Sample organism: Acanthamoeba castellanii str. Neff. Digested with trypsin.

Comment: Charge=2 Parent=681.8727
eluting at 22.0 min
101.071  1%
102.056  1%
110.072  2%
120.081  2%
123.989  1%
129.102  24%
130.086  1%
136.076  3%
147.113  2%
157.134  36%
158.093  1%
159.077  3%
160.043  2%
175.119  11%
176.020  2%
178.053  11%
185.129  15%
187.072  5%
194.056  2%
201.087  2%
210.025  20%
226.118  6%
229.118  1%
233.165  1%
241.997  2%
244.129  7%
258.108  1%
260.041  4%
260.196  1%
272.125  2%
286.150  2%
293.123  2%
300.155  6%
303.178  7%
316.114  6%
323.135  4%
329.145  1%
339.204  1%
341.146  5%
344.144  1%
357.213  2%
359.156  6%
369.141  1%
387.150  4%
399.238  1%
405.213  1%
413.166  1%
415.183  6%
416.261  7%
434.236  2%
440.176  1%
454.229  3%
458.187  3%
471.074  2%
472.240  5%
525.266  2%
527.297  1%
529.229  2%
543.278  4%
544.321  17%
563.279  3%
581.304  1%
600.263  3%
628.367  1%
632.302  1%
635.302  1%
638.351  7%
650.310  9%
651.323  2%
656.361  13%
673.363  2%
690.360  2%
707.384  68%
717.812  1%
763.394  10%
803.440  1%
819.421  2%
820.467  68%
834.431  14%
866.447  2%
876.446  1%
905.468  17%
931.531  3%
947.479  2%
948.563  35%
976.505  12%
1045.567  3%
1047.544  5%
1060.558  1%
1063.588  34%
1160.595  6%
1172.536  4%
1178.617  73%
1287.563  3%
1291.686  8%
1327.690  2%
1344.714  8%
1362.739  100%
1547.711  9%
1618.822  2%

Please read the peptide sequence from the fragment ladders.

Given a precursor m/z of 681.8727 and a charge of 2+, the neutral mass equals 1361.731 Da.

y ladder, starting at 19.018 for water plus a proton, read from the C-terminus:
y1 175.119: +156.101 = R
y2 303.178: +128.059 = Q
y3 416.261: +113.083 = L/I
y4 544.321: +128.060 = Q
y5 707.384: +163.063 = Y
y6 820.467: +113.083 = L/I
y7 948.563: +128.096 = K
y8 1063.588: +115.025 = D
y9 1178.617: +115.029 = D
Gap from the last y ion to MH+: 184.12 = a gap that may be A + L/I (this step gives no order)

Starting from a proton (1.007), the b series reads from the N-terminus:
b2 185.129: +184.122 = a gap that may be A + L/I (this step gives no order)
b3 300.155: +115.026 = D
b4 415.183: +115.028 = D
b5 543.278: +128.095 = K
b6 656.361: +113.083 = L/I
b7 819.421: +163.060 = Y
b8 947.479: +128.058 = Q
b9 1060.558: +113.079 = L/I
Beyond the last b ion, up to the whole peptide (MH+, less water): 284.17 = a gap that may be Q + R (this step gives no order)

Together the steps give [gap 184.122]DDKLYQLQR, with each open stretch written as its mass. Mass does not tell L from I, so L stands for either.

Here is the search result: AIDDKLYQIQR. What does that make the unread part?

184.122 Da is AI, whose residues add up to 184.121.
Peptide mass: 1361.730 Da (calculated).

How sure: confident
Fragment matches:
* 175.12 = y1
* 303.18 = y2
* 416.26 = y3
* 544.32 = y4
* 707.38 = y5
* 820.47 = y6
* 948.56 = y7
* 1063.59 = y8
* 1178.62 = y9
* 185.13 = b2
* 300.16 = b3
* 415.18 = b4
* 543.28 = b5
* 656.36 = b6
* 819.42 = b7
* 947.48 = b8
* 1060.56 = b9
* 158.09 = y1-NH3
* 286.15 = y2-NH3
* 399.24 = y3-NH3
* 527.30 = y4-NH3
* 690.36 = y5-NH3
* 803.44 = y6-NH3
* 931.53 = y7-NH3
* 1160.60 = y9-H2O
* 581.30 = y9-NH3++
* 525.27 = b5-H2O
* 638.35 = b6-H2O
* 157.13 = a2
* 628.37 = a6
* 673.36 = p-NH3++
* 1362.74 = p
* 229.12 = int(ID)
* 244.13 = int(DK)
* 344.14 = int(IDD)
* 357.21 = int(DKL)
* 359.16 = int(DDK)
* 405.21 = int(LYQ)
* 472.24 = int(IDDK)
* 101.07 = immonium Q
* 136.08 = immonium Y